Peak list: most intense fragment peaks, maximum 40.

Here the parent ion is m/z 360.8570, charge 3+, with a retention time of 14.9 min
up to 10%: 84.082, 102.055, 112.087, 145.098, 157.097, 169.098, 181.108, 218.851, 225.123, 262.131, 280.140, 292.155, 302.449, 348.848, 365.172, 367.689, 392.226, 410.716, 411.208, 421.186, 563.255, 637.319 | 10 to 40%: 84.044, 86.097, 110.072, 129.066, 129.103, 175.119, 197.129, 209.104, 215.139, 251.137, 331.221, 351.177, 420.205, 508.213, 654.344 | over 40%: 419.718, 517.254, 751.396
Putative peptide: ELSPAHDRR
How sure: 99%
Mods: none
Monoisotopic mass: 1079.5472 Da
Intensity explained: 61%
Cleavages seen: 6 of 8
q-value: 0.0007
Organism: Homo sapiens
Residues the ladder does not order: E1-L2, H6-D7
Peak assignments:
84.044  immonium E-H2O
86.097  immonium L/I
102.055  a1
110.072  immonium H
112.087  immonium R-NH3
169.098  internal-PA
175.119  y1
181.108  internal-AH-CO
209.104  internal-AH
215.139  a2
225.123  b2-H2O
251.137  y6^3
292.155  y4^2
331.221  y2
367.689  y6-NH3^2
410.716  y7-H2O^2
411.208  y7-NH3^2
419.718  y7^2
421.186  internal-PAHD
637.319  y5-NH3
654.344  y5
751.396  y6

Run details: Sampled organism(s): Homo sapiens. Sample conditions: extract: MHC class I immunoprecipitated peptides. Keep in mind that nobody digested this sample with a protease before measuring it. Spectrometer: orbitrap.